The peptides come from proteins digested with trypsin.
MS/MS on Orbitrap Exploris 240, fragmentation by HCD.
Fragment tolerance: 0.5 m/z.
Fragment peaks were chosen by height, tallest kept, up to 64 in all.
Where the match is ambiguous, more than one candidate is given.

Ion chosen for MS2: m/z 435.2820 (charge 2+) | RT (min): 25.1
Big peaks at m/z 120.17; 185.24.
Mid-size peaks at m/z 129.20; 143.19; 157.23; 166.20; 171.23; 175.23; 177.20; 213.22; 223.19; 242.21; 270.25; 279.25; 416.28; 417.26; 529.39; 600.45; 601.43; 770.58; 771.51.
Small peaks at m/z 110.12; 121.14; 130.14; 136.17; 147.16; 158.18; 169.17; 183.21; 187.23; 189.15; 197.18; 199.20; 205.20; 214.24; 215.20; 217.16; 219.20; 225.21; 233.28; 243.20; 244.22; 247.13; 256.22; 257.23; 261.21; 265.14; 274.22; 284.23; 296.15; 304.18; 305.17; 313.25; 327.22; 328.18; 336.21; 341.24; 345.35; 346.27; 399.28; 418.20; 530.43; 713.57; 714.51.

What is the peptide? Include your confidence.
VGLAIAAVR
Confidence in the match: confident

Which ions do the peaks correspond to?
- y1, 175.23
- y2, 274.22
- y3, 345.35
- y4, 416.28
- y5, 529.39
- y6, 600.45
- y7, 713.57
- y8, 770.58
- b2, 157.23
- b3, 270.25
- b4, 341.24
- y2-H2O, 256.22
- y2-NH3, 257.23
- y4-NH3, 399.28
- a2, 129.20
- a3, 242.21
- a4, 313.25
- y5 isotope, 530.43
- y6 isotope, 601.43
- y7 isotope, 714.51
- y8 isotope, 771.51

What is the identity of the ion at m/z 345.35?
Assignment for m/z 345.35: y3, i.e. the last 3 residues (AVR), charge 1+.

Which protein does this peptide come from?
Small ubiquitin-related modifier (550834, A0A7M7TFK9), residues 48 to 56.

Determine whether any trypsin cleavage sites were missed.
The peptide contains none.

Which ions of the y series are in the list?
y1, y2, y3, y4, y5, y6, y7 and y8.